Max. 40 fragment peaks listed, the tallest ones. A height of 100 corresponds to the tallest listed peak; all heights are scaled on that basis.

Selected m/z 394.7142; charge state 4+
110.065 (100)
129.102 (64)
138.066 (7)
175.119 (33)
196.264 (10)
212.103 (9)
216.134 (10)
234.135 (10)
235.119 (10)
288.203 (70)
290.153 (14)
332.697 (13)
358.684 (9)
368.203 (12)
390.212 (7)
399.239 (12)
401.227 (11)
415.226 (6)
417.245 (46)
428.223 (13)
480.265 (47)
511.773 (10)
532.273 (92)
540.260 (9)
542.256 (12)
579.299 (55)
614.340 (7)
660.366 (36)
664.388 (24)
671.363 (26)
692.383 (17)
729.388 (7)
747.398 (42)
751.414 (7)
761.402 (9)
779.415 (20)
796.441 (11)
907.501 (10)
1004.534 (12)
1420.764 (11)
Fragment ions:
175.119,y(1)+
212.103,int. PN
216.134,int. SK
235.119,b(2)+
288.203,y(2)+
358.684,b(6)++
368.203,int. PNR
390.212,p-H2O++++
399.239,y(3)-H2O+
415.226,b(7)++
417.245,y(3)+
480.265,y(12)+++
532.273,y(4)+
579.299,int. PNRPN
614.340,y(10)++
660.366,y(5)+
671.363,y(11)++
692.383,int. PNRPNI
729.388,y(6)-H2O+
747.398,y(6)+
1420.764,y(12)-H2O+
Sequence: HPNRPNISKDELR
Certainty: high
Modifications: none
Precursor error: -0.0 ppm
Backbone bonds with an ion: 10 of 12
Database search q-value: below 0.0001
From protein: 40S ribosomal protein S24 (SMACR_06911, A0A8S8ZZP5)
Residues whose order the peaks leave open: R4-N6

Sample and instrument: The sample under study is from Sordaria macrospora. Recorded for this sample: strain: R19027 (wild type); genotype: wild type; genome: PRJNA391581; material: mycelium; time: 7 days; medium: BMM liquid medium; method: trypsin digestion, pH 8. Proteins were digested with trypsin.